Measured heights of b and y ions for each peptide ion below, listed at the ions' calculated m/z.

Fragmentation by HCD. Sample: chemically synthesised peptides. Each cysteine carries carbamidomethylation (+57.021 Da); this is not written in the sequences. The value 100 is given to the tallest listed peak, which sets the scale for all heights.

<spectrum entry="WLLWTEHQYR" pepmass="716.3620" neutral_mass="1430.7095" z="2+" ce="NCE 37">
<m_z>175.119 300.171 338.182 413.255 417.199 466.241 510.238 566.780 603.300 623.322 732.342 833.390 1019.469 1132.553 1245.637</m_z>
<RelativeIntensity>22 91 17 12 8 19 11 6 64 2 35 99 100 75 14</RelativeIntensity>
<annotation>"y1+" "b2+" "y2+" "b3+" "y6++" "y3+" "y7++" "y8++" "y4+" "y9++" "y5+" "y6+" "y7+" "y8+" "y9+"</annotation>
</spectrum>

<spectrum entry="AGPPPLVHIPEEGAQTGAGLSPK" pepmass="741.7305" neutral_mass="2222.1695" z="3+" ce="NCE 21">
<m_z>129.066 147.113 226.119 244.166 323.171 331.198 365.708 429.738 441.763 444.282 465.256 490.290 493.767 501.303 554.811 558.288 572.340 619.332 629.362 632.377 647.843 671.336 683.362 727.878 730.409 747.391 769.436 796.407 797.915 826.426 845.942 858.468 861.944 882.520 890.455 929.505 946.997 951.010 986.527 999.536 1048.063 1108.615 1115.569 1237.658 1294.679 1341.664 1365.716</m_z>
<RelativeIntensity>4 1 24 8 9 12 1 5 3 1 2 2 2 5 2 2 4 9 22 5 5 40 25 5 26 17 2 6 16 3 2 13 5 9 2 3 7 27 7 100 10 2 2 3 2 6 2</RelativeIntensity>
<annotation>"b2+" "y1+" "b3+" "y2+" "b4+" "y3+" "y8++" "y9++" "b9++" "y4+" "y10++" "b10++" "y11++" "y5+" "b11++" "y12++" "y6+" "b12++" "y7+" "b7+" "b13++" "y14++" "b14++" "y15++" "y8+" "b15++" "b8+" "y16++" "b16++" "b17++" "y17++" "y9+" "b18++" "b9+" "b19++" "y10+" "b20++" "y19++" "y11+" "y20++" "y21++" "b11+" "y12+" "b12+" "b13+" "y14+" "b14+"</annotation>
</spectrum>

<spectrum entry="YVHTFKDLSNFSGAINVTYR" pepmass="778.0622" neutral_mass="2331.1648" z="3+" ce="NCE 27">
<m_z>175.119 263.139 338.182 400.198 439.230 501.246 538.298 546.280 564.296 603.301 648.314 652.341 676.835 720.351 748.862 765.425 784.381 836.462 840.923 842.936 891.436 893.484 897.944 916.471 966.994 980.516 1004.520 1035.524 1091.552 1127.584 1205.595 1241.627 1328.659</m_z>
<RelativeIntensity>6 5 10 26 22 9 14 5 5 8 3 57 19 12 9 46 13 15 6 4 6 90 4 9 18 100 5 19 7 23 7 9 4</RelativeIntensity>
<annotation>"y1+" "b2+" "y2+" "b3+" "y3+" "b4+" "y4+" "b9++" "y10++" "b10++" "b5+" "y5+" "b11++" "b12++" "b13++" "y6+" "b14++" "y7+" "b15++" "y15++" "b7+" "y8+" "b16++" "y16++" "y17++" "y9+" "b8+" "y18++" "b9+" "y10+" "b10+" "y11+" "y12+"</annotation>
</spectrum>

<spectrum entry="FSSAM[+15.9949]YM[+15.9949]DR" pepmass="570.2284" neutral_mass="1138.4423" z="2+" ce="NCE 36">
<m_z>175.119 235.108 290.146 300.626 322.140 374.144 409.662 437.181 453.178 600.245 747.280 818.317 905.349 992.381</m_z>
<RelativeIntensity>57 46 23 3 3 23 10 29 3 100 47 31 44 25</RelativeIntensity>
<annotation>"y1+" "b2+" "y2+" "y4++" "b3+" "y5++" "y6++" "y3+" "y7++" "y4+" "y5+" "y6+" "y7+" "y8+"</annotation>
</spectrum>

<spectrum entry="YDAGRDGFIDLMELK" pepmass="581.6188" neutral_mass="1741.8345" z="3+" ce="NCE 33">
<m_z>147.113 260.197 279.098 389.239 441.691 520.280 633.364 697.361 732.879 735.306 748.391 790.393 861.475 882.374 1110.485</m_z>
<RelativeIntensity>58 63 49 19 6 32 33 15 100 9 67 94 17 41 10</RelativeIntensity>
<annotation>"y1+" "y2+" "b2+" "y3+" "b8++" "y4+" "y5+" "y12++" "y13++" "b7+" "y6+" "y14++" "y7+" "b8+" "b10+"</annotation>
</spectrum>

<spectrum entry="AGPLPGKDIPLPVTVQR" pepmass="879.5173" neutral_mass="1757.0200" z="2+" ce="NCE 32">
<m_z>175.119 226.119 303.178 339.203 402.246 436.255 493.277 503.294 621.372 633.382 661.893 699.415 710.420 736.399 766.962 812.499 815.488 843.999 849.483 909.552 1137.663 1265.758 1322.779 1419.832 1532.916</m_z>
<RelativeIntensity>9 56 3 7 2 3 4 6 2 3 1 24 43 6 1 2 3 3 12 100 25 4 12 60 3</RelativeIntensity>
<annotation>"y1+" "b3+" "y2+" "b4+" "y3+" "b5+" "b6+" "y4+" "b7+" "y11++" "y12++" "y6+" "y13++" "b8+" "y14++" "y7+" "y15++" "y16++" "b9+" "y8+" "y10+" "y11+" "y12+" "y13+" "y14+"</annotation>
</spectrum>

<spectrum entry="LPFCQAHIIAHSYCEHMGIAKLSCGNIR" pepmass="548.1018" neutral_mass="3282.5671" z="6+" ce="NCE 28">
<m_z>175.119 211.144 288.203 353.669 427.703 459.267 474.258 484.245 486.255 509.777 594.830 619.298 636.967 646.302 660.350 665.978 706.330 711.664 717.339 728.879 773.038 793.401 819.414 822.394 854.398 873.416 947.509 954.948 998.464 999.464 1018.546</m_z>
<RelativeIntensity>41 34 7 12 28 41 17 14 11 16 84 45 18 21 66 36 100 34 15 31 24 13 46 12 17 16 11 11 17 15 11</RelativeIntensity>
<annotation>"y1+" "b2+" "y2+" "y6++" "b7++" "y4+" "y8++" "b8++" "y13+++" "y9++" "y11++" "y5+" "y16+++" "b5+" "y12++" "y17+++" "y6+" "y18+++" "b6+" "y13++" "y20+++" "y14++" "y7+" "b21+++" "b7+" "y15++" "y8+" "y16++" "y17++" "b26+++" "y9+"</annotation>
</spectrum>

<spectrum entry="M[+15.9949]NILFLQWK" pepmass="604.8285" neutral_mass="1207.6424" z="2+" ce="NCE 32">
<m_z>147.113 262.086 333.192 375.170 461.251 488.254 574.335 635.322 721.403 748.406 834.487 947.571 1061.614</m_z>
<RelativeIntensity>15 75 49 87 20 8 32 4 71 2 100 25 9</RelativeIntensity>
<annotation>"y1+" "b2+" "y2+" "b3+" "y3+" "b4+" "y4+" "b5+" "y5+" "b6+" "y6+" "y7+" "y8+"</annotation>
</spectrum>

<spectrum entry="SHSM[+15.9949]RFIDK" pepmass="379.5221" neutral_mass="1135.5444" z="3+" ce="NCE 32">
<m_z>147.113 225.098 262.140 308.137 312.130 339.700 375.224 381.671 438.213 456.734 495.727 522.292 525.263 678.393 762.335</m_z>
<RelativeIntensity>46 100 26 7 3 3 5 6 2 10 2 3 1 1 1</RelativeIntensity>
<annotation>"y1+" "b2+" "y2+" "b5++" "b3+" "y5++" "y3+" "b6++" "b7++" "y7++" "b8++" "y4+" "y8++" "y5+" "b6+"</annotation>
</spectrum>

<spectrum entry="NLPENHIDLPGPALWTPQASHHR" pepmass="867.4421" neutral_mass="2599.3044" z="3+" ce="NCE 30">
<m_z>175.119 225.122 228.134 312.178 416.712 449.237 467.236 536.269 560.276 607.306 616.818 649.330 684.849 700.863 705.331 735.365 741.391 777.900 818.416 832.417 834.431 834.442 933.442 933.465 948.497 1046.526 1119.544 1187.096 1200.601 1232.628 1368.691 1481.775 1554.792</m_z>
<RelativeIntensity>10 1 9 5 31 2 10 8 5 8 2 2 9 2 2 7 2 11 6 100 8 8 43 43 2 24 25 6 9 5 2 6 2</RelativeIntensity>
<annotation>"y1+" "y3++" "b2+" "y2+" "y7++" "y3+" "y8++" "y4+" "y9++" "y5+" "y10++" "b12++" "b13++" "y12++" "b6+" "y6+" "b14++" "y14++" "b7+" "y7+" "b15++" "y15++" "b8+" "y8+" "y17++" "b9+" "y9+" "y21++" "b11+" "y10+" "b13+" "b14+" "y14+"</annotation>
</spectrum>

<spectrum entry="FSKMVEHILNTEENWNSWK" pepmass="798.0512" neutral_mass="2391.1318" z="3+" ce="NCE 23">
<m_z>147.113 235.108 333.192 420.224 430.210 486.752 534.267 543.294 593.312 600.316 650.840 710.828 715.361 720.346 779.882 834.389 836.904 859.413 900.421 929.943 949.955 963.432 986.965 1015.475 1030.481 1079.523 1092.474 1123.520 1193.522 1307.565 1420.649</m_z>
<RelativeIntensity>23 8 9 20 48 94 28 100 7 53 49 9 85 61 48 28 24 25 20 24 10 70 24 42 10 28 33 31 39 50 30</RelativeIntensity>
<annotation>"y1+" "b2+" "y2+" "y3+" "b7++" "b8++" "y4+" "b9++" "b5+" "b10++" "b11++" "y11++" "b12++" "y5+" "b13++" "y6+" "b14++" "b7+" "y14++" "b15++" "y15++" "y7+" "b16++" "y16++" "b17++" "y17++" "y8+" "b18++" "y9+" "y10+" "y11+"</annotation>
</spectrum>

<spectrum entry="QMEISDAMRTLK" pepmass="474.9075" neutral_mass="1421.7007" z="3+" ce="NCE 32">
<m_z>147.113 260.106 260.197 324.697 360.215 361.245 389.149 417.729 461.245 517.346 517.787 582.308 638.805 647.828 648.386 719.423 834.450 921.482 1034.566 1163.609</m_z>
<RelativeIntensity>47 4 11 2 44 3 3 16 100 13 32 24 8 5 21 32 22 48 4 1</RelativeIntensity>
<annotation>"y1+" "b2+" "y2+" "y5++" "y6++" "y3+" "b3+" "y7++" "y8++" "y4+" "y9++" "y10++" "b11++" "y11++" "y5+" "y6+" "y7+" "y8+" "y9+" "y10+"</annotation>
</spectrum>